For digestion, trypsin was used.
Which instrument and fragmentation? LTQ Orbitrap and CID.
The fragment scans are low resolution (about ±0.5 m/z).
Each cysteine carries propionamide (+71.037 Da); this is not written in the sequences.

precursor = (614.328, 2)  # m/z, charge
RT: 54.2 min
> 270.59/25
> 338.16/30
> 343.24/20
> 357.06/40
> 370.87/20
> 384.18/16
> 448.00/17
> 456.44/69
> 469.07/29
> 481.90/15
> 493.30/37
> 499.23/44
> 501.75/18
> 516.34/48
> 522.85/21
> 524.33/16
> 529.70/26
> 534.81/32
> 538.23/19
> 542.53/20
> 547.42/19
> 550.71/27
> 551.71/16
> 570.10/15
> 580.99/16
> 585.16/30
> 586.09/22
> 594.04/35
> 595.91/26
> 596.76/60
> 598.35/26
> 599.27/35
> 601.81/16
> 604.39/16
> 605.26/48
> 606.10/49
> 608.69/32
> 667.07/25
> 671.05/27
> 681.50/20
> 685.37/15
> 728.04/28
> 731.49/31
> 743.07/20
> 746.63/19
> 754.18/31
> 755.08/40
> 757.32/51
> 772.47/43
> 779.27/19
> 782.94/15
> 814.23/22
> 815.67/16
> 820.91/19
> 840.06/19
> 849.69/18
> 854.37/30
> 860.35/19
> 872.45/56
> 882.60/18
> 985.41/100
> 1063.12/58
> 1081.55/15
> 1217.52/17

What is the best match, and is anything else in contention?
EIIDGDEPLVK
Probability correct: 99%

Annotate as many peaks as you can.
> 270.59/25 [unassigned]
> 338.16/30 [b3-H2O]
> 343.24/20 [unassigned]
> 357.06/40 [unassigned]
> 370.87/20 [unassigned]
> 384.18/16 [unassigned]
> 448.00/17 [unassigned]
> 456.44/69 [y4]
> 469.07/29 [unassigned]
> 481.90/15 [unassigned]
> 493.30/37 [y9²⁺]
> 499.23/44 [unassigned]
> 501.75/18 [unassigned]
> 516.34/48 [unassigned]
> 522.85/21 [unassigned]
> 524.33/16 [unassigned]
> 529.70/26 [unassigned]
> 534.81/32 [unassigned]
> 538.23/19 [unassigned]
> 542.53/20 [unassigned]
> 547.42/19 [unassigned]
> 550.71/27 [unassigned]
> 551.71/16 [unassigned]
> 570.10/15 [unassigned]
> 580.99/16 [unassigned]
> 585.16/30 [y5]
> 586.09/22 [unassigned]
> 594.04/35 [unassigned]
> 595.91/26 [unassigned]
> 596.76/60 [unassigned]
> 598.35/26 [unassigned]
> 599.27/35 [unassigned]
> 601.81/16 [unassigned]
> 604.39/16 [unassigned]
> 605.26/48 [precursor-H2O²⁺]
> 606.10/49 [precursor-NH3²⁺]
> 608.69/32 [unassigned]
> 667.07/25 [unassigned]
> 671.05/27 [unassigned]
> 681.50/20 [unassigned]
> 685.37/15 [unassigned]
> 728.04/28 [unassigned]
> 731.49/31 [unassigned]
> 743.07/20 [unassigned]
> 746.63/19 [unassigned]
> 754.18/31 [unassigned]
> 755.08/40 [unassigned]
> 757.32/51 [y7]
> 772.47/43 [b7]
> 779.27/19 [unassigned]
> 782.94/15 [unassigned]
> 814.23/22 [unassigned]
> 815.67/16 [unassigned]
> 820.91/19 [unassigned]
> 840.06/19 [unassigned]
> 849.69/18 [unassigned]
> 854.37/30 [y8-H2O]
> 860.35/19 [unassigned]
> 872.45/56 [y8]
> 882.60/18 [unassigned]
> 985.41/100 [y9]
> 1063.12/58 [unassigned]
> 1081.55/15 [b10]
> 1217.52/17 [unassigned]